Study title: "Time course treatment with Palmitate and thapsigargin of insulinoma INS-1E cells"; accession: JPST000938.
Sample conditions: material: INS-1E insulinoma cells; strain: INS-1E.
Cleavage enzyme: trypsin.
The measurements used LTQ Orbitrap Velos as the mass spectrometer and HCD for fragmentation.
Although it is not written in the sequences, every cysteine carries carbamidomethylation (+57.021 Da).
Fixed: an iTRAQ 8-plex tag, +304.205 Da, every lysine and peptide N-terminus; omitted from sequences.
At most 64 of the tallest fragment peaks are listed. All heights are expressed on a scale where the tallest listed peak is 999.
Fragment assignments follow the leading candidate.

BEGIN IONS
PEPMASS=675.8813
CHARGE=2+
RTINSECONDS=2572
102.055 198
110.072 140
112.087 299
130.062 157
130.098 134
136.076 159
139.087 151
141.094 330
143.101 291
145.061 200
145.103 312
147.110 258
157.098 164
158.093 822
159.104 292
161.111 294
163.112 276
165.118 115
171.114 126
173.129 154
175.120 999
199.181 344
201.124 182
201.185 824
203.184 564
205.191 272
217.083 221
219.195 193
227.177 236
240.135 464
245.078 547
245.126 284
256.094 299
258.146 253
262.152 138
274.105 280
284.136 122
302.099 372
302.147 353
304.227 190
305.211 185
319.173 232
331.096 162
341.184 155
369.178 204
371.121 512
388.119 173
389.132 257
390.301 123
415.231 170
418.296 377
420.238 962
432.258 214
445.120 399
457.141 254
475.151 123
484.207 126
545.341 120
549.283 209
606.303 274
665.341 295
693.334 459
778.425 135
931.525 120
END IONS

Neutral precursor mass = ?
Applying (m/z − 1.00728) × 2 yields 1349.748 Da.

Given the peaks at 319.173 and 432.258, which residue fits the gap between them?
The peaks are 113.085 apart, matching leucine or isoleucine (L/I) with residue mass 113.084.

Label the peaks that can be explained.
102.055 -> imm. E; 112.087 -> imm. R-NH3; 158.093 -> y1-NH3; 175.120 -> y1; 240.135 -> internal GSL-H2O; 245.126 -> y2-NH3; 256.094 -> internal EGS-H2O; 258.146 -> internal GSL; 262.152 -> y2; 274.105 -> internal EGS; 302.147 -> y3-NH3; 305.211 -> tag ion; 319.173 -> y3; 415.231 -> y4-NH3; 420.238 -> b1; 432.258 -> y4; 545.341 -> y5; 549.283 -> b2; 606.303 -> b3; 665.341 -> a4; 693.334 -> b4; 931.525 -> y9

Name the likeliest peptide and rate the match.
{"DEGSLLLGSR": 0.99}

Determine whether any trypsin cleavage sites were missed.
None present.